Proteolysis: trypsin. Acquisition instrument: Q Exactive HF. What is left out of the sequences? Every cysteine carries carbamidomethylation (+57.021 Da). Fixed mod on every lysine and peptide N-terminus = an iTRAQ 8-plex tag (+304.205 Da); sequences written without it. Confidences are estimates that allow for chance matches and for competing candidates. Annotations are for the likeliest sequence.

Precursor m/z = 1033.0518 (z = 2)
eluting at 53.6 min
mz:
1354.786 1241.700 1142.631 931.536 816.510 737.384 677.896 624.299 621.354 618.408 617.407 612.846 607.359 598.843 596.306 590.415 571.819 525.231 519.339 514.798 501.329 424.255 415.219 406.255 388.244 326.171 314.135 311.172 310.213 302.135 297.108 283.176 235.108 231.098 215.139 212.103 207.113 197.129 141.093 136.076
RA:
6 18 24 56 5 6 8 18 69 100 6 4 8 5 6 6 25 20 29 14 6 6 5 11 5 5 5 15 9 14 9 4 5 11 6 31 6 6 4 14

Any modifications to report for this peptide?
Nope.

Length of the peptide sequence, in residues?
Number of residues: 16.

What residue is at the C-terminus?
Aspartate, i.e. D.

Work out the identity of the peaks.
imm Y at 136.076; internal VP at 197.129; internal AY-CO at 207.113; internal PN at 212.103; internal LT at 215.139; internal TE at 231.098; internal AY at 235.108; y2 at 297.108; internal TEA at 302.135; internal IVP at 310.213; internal PNV at 311.172; internal PTD at 314.135; b1 at 406.255; internal LTEA at 415.219; internal PNVI at 424.255; b2-H2O at 501.329; b2 at 519.339; internal PTDPN at 525.231; a3 at 590.415; b3 at 618.408; internal PTDPNV at 624.299; b5 at 816.510; b6 at 931.536; b8 at 1142.631; b9 at 1241.700; b10 at 1354.786

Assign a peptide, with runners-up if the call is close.
TIVPTDPNVILTEAYD
Certainty: 99%

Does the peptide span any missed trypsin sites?
No, none.

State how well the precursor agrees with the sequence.
Referenced to the computed m/z of 1033.0540, the error is -2.1 ppm.

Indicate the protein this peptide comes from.
Metalloendopeptidase (C7M84_020533, A0A3R7P5D9), residues 219 to 234 (not unique: other genes encoding it, 1).

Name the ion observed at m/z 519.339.
The peak at m/z 519.339 is b2: the first 2 residues (TI), charge 1+.